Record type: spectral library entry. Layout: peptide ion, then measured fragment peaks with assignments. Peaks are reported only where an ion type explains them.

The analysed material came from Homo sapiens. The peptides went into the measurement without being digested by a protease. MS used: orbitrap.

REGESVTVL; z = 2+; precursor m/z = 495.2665
132.102 226 y1
173.129 120 VT-CO internal
183.113 32 VT-H2O internal
189.087 46 ES-CO internal
201.124 69 VT internal
217.082 24 ES internal
231.171 103 y2
380.186 68 b7++
444.222 13 a4
455.190 13 b4-NH3
472.216 124 b4
531.254 37 a5
541.239 88 b5-H2O
559.249 438 b5
630.323 267 a6
640.307 17 b6-H2O
658.317 338 b6
731.370 385 a7
741.354 999 b7-H2O
759.365 519 b7
830.438 371 a8
840.427 23 b8-H2O
858.435 97 b8
Certainty: confident

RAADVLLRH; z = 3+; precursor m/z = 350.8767
156.077 143 y1
200.151 12 a2
211.120 16 b2-NH3
213.136 12 y3++
228.146 24 b2
271.190 34 a3
295.153 25 y2-NH3
299.184 109 b3
312.179 65 y2
383.278 28 LLR internal
397.184 56 b4-NH3
408.236 25 y3-NH3
414.211 999 b4
425.263 307 y3
485.285 26 a5
513.279 196 b5
521.322 13 y4-NH3
538.347 250 y4
598.367 27 a6
626.364 25 b6
Certainty: confident

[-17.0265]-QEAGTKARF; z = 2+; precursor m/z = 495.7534
120.081 194 imm F
166.087 71 y1
213.088 179 a2
241.083 268 b2
284.125 98 a3
311.689 79 y5++
312.120 179 b3
375.718 222 y7++
393.226 488 y3
504.294 66 y4-NH3
521.321 558 y4
622.369 324 y5
661.386 205 y6-H2O
662.367 70 y6-NH3
679.391 999 y6
732.417 129 y7-H2O
750.429 304 y7
825.422 166 b8
Certainty: confident